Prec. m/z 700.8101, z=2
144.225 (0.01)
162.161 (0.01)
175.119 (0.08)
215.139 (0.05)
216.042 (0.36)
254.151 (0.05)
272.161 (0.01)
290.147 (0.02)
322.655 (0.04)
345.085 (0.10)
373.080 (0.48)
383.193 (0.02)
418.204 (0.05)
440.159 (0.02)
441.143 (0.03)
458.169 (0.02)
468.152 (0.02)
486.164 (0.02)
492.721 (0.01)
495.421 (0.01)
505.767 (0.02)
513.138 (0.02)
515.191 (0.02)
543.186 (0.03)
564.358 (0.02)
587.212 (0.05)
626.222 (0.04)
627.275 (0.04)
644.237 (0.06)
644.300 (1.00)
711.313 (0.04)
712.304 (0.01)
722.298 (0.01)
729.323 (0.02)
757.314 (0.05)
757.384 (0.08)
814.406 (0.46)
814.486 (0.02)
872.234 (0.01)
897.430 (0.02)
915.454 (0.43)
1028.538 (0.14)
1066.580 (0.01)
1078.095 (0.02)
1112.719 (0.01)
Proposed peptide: Y(+79.97)ELTGLPEQDR
Reliability: very high
Modifications: phosphorylation on Y1
Elemental formula: C57H90N15O24P
Theoretical neutral mass: 1399.6021 Da
Precursor error: +2.5 ppm
Explained intensity: 91%
Fragment ions:
644.300	y5
373.080	b2
814.406	y7
915.454	y8
216.042	a1
1028.538	y9
345.085	a2
757.384	y6
175.119	y1
644.237	b5
215.139	internal LT
587.212	b4
757.314	b6
254.151	internal LTG-18
418.204	y3
626.222	b5-18
627.275	y5-17
322.655	y5^2+
505.767	y9-18^2+
486.164	b3
290.147	y2
468.152	b3-18
458.169	a3
729.323	a6
272.161	internal LTG

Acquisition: Sample details: run type: standard; material: synthetic phosphopeptide library; library pool: 4. Sample: chemically synthesised peptides.